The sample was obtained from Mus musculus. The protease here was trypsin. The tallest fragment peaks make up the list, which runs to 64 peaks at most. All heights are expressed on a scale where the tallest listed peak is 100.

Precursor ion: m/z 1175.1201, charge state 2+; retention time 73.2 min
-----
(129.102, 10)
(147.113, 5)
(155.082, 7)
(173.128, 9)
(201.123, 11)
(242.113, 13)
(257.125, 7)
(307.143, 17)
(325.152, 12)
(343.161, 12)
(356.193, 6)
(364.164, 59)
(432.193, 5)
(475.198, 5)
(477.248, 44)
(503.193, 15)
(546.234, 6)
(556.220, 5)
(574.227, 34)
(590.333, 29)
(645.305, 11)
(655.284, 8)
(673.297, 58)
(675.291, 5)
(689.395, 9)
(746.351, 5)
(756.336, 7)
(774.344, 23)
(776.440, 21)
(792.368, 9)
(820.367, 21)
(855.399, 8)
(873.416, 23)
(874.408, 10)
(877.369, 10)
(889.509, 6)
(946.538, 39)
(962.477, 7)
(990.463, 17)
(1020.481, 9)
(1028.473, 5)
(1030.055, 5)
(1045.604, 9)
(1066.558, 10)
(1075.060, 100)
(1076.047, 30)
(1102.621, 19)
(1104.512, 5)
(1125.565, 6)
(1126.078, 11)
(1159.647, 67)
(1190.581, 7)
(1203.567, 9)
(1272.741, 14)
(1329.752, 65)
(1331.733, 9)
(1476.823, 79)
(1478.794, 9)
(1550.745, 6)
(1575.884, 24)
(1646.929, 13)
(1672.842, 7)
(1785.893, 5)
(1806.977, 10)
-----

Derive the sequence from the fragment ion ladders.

The precursor is at m/z 1175.1201, its charge is 2+, and its neutral mass is 2348.226 Da.

The y-ion series, read from the C-terminus, with a start of 19.018 (water plus a proton):
y1 147.113: +128.095 = K
y2 307.143: +160.030 = C(+57.02)
y3 364.164: +57.021 = G
y4 477.248: +113.084 = L/I
y5 590.333: +113.085 = L/I
y6 689.395: +99.062 = V
y7 776.440: +87.045 = S
y8 889.509: +113.069 = L/I
y9 946.538: +57.029 = G
y10 1045.604: +99.066 = V
y11 1102.621: +57.017 = G
y12 1159.647: +57.026 = G
y13 1272.741: +113.094 = L/I
y14 1329.752: +57.011 = G
y15 1476.823: +147.071 = F
y16 1575.884: +99.061 = V
y17 1646.929: +71.045 = A
y18 1806.977: +160.048 = C(+57.02)
Step from the last y ion to MH+: 542.26 = an unread stretch

The b series is read from the N-terminus and starts from a proton (1.007):
b2 201.123: +200.116 = a gap, perhaps L/I + S, or T + V
b? 774.344: +573.221 = an unread stretch
b? 873.416: +99.072 = V
b? 1020.481: +147.065 = F
b? 1190.581: +170.100 = a gap, perhaps A + V, or G + L/I

Between the cleavages of b 201.123 and y 1806.977, by the precursor mass: 342.14 = an unread stretch

The steps fix {200.116}{342.14}C[+57.0215]AVFGLGGVGLSVLLGC[+57.0215]K, where a mass stands for residues that they leave open. I and L are not distinguished.

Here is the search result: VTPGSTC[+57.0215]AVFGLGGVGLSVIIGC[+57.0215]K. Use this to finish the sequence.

200.116: VT, 200.116 by calculation
342.14: PGST, 342.154 by calculation
Total: 2348.223 Da calculated, 2348.226 Da from the precursor.

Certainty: very high, 99%
Assignments: 129.102 [y1-H2O], 147.113 [y1], 155.082 [int(PG)], 173.128 [a2], 201.123 [b2], 242.113 [int(PGS)], 307.143 [y2], 343.161 [int(TPGS)], 364.164 [y3], 432.193 [int(TC[+57.0215]AV)], 477.248 [y4], 503.193 [int(PGSTC[+57.0215])], 574.227 [int(PGSTC[+57.0215]A)], 590.333 [y5], 689.395 [y6], 746.351 [a8], 756.336 [b8-H2O], 774.344 [b8], 776.440 [y7], 855.399 [b9-H2O], 873.416 [b9], 889.509 [y8], 946.538 [y9], 1020.481 [b10], 1045.604 [y10], 1066.558 [y22-NH3 2+], 1075.060 [y22 2+], 1102.621 [y11], 1159.647 [y12], 1190.581 [b12], 1272.741 [y13], 1329.752 [y14], 1476.823 [y15], 1575.884 [y16], 1646.929 [y17], 1806.977 [y18]